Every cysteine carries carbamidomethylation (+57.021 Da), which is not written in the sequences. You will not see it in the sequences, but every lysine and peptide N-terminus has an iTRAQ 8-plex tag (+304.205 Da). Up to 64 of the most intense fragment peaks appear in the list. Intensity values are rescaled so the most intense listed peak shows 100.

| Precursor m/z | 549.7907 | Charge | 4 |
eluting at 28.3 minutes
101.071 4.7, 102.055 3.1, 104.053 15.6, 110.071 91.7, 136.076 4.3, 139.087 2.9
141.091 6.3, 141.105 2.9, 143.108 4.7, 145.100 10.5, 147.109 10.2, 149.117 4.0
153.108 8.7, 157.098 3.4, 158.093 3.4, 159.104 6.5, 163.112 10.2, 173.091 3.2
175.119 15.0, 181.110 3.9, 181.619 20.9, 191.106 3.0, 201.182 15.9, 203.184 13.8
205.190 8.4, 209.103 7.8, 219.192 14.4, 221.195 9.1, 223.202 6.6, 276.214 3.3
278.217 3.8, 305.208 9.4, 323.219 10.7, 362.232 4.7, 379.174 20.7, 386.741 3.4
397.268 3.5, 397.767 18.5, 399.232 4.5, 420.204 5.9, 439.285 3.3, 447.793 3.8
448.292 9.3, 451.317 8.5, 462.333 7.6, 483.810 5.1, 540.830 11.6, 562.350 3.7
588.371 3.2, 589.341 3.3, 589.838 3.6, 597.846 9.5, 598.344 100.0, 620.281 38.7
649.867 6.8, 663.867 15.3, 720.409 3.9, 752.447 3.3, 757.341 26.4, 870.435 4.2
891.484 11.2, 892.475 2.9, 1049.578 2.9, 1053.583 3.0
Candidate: no reliable match
Observed mass: 2195.134 Da

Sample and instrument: Source species: Capra hircus. Sample conditions: strain: Anhui white goat; material: ovary; itraq mix: prepubertal and pubertal ovaries. Cleavage enzyme: trypsin. Recorded on Q Exactive HF.